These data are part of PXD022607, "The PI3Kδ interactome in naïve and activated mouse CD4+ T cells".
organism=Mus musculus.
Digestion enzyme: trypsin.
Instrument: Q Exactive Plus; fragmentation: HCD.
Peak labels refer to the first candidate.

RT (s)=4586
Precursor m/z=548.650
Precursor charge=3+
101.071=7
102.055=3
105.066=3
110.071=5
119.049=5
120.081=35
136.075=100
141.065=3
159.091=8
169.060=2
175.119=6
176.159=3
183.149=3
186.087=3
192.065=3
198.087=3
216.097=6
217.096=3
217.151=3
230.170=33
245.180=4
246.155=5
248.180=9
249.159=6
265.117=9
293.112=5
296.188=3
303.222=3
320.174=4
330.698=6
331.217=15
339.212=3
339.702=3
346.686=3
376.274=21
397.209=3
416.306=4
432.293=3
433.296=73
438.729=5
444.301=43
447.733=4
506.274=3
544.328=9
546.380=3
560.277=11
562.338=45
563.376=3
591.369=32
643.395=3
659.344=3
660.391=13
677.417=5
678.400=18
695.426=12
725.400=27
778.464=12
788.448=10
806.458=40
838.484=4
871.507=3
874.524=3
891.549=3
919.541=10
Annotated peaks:
- y1, 376.274
- y2, 433.296
- y2^2+, 217.151
- y3, 562.338
- y4, 725.400
- y5, 838.484
- b1, 331.217
- b2, 444.301
- b3, 591.369
- b4, 678.400
- b5, 806.458
- b6, 919.541
- y3-H2O, 544.328
- b4-H2O, 660.391
- b5-H2O, 788.448
- a1, 303.222
- a2, 416.306
- a3, 563.376
- a5, 778.464
- a6, 891.549
- int. SQ-H2O, 198.087
- int. SQ, 216.097
- int. YE-CO, 265.117
- int. YE, 293.112
- immonium Q, 101.071
- immonium E, 102.055
- immonium F, 120.081
- immonium Y, 136.075
- cleaved tag, 230.170
Best match: (tmt)-TLFSQLYEGK(tmt) (almost certain, 99%)
Calculated mass: 1642.9336 Da
Share of listed intensity explained: 80%
Bond coverage: 9 of 9
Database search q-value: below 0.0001
Protein: Dedicator of cytokinesis protein 2 (Dock2, Q8C3J5)
Taxon: Mus musculus
Order not shown by the fragments: none